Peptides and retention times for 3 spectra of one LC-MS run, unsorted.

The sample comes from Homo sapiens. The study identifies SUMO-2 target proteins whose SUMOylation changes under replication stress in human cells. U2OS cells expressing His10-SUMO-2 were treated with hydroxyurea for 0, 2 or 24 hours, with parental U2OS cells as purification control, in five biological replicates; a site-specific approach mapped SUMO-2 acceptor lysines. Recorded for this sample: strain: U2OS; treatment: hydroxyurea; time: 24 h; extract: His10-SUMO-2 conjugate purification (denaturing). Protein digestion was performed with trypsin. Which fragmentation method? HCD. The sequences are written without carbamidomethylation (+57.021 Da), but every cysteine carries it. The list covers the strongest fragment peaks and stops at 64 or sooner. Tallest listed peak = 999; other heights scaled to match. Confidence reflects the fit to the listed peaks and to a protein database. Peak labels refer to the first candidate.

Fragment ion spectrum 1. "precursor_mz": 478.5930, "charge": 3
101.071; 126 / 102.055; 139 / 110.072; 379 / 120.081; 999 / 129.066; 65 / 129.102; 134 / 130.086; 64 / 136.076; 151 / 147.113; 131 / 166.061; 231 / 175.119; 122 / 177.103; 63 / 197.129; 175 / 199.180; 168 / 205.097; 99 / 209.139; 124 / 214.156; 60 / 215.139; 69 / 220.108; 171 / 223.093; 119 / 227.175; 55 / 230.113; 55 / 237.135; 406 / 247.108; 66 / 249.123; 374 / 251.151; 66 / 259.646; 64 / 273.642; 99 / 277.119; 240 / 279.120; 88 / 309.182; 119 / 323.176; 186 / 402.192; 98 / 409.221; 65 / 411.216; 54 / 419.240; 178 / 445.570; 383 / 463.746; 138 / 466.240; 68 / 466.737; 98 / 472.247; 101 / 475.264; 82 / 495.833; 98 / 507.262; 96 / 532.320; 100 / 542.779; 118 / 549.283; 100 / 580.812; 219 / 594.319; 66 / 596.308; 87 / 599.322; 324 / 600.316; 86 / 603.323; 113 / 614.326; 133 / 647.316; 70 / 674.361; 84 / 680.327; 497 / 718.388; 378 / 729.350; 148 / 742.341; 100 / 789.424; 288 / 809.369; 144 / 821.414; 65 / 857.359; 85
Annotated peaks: immonium F at 120.081, b2+ at 237.135, y12+++ at 445.570, immonium H at 110.072, y6+ at 718.388, y11++ at 599.322, y7+ at 789.424, b6++ at 323.176, y3+ at 419.240, immonium E at 102.055, y8++ at 463.746, a2+ at 209.139, y1+ at 175.119, y10++ at 542.779, y4+ at 532.320, y9++ at 507.262, internal HLAS at 409.221
Top candidate: VHLASHAGELPFR - 0.99
RT: 45.6 min

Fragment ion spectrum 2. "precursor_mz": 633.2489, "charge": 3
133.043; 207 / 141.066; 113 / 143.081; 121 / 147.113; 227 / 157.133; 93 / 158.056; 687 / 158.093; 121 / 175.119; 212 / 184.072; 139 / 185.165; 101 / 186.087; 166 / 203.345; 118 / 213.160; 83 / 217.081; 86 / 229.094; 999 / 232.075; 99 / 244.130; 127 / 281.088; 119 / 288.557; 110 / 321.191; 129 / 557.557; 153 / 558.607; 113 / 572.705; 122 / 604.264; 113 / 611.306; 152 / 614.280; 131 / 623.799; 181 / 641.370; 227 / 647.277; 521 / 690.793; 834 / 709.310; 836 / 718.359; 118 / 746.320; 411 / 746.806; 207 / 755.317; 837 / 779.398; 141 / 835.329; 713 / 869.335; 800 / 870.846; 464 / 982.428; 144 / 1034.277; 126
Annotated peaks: b2+ at 229.094, y12++ at 755.317, y5+ at 709.310, y11++ at 690.793, y6+ at 869.335, y13++ at 835.329, b1+ at 158.056, y10++ at 647.277, y14++ at 870.846, y1+ at 175.119, y12-NH3++ at 746.806, immonium C(cam) at 133.043, y7+ at 982.428, y1-NH3+ at 158.093, internal AC at 232.075, internal ES at 217.081
Top candidate: (carb)-NACESSSHICPYCNR - 0.99
RT: 33.2 min

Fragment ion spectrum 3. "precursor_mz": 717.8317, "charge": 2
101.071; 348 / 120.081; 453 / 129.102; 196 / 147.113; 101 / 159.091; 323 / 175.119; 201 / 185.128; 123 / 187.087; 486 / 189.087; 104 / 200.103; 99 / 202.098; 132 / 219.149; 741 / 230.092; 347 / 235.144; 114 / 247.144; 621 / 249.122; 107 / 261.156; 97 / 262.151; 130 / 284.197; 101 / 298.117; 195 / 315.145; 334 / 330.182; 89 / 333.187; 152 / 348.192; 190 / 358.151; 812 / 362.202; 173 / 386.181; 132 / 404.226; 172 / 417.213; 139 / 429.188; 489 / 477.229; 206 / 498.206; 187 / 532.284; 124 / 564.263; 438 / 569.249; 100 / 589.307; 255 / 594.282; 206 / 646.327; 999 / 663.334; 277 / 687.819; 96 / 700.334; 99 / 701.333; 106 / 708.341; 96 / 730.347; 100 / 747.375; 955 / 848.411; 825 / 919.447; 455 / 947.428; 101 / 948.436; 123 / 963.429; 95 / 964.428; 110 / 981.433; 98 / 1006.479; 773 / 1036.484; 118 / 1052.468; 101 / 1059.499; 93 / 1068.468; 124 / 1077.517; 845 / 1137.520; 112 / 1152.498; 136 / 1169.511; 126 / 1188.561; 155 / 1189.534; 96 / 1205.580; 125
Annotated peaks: y11+ at 1077.517, y8+ at 848.411, b2+ at 358.151, y10+ at 1006.479, b3+ at 429.188, y9+ at 919.447, y5+ at 564.263, immonium Q at 101.071, b1+ at 230.092, immonium W at 159.091, y6+ at 663.334, y12-H2O++ at 594.282, y4+ at 477.229, y1-H2O+ at 129.102, b4-H2O+ at 498.206, y3+ at 362.202, a1+ at 202.098, y12+ at 1205.580, y1+ at 147.113, b5-H2O+ at 569.249, internal QA at 200.103, y2+ at 261.156, y11-H2O+ at 1059.499
Top candidate: (carb)-WQASAGQVSDTNK - 0.99
RT: 50.2 min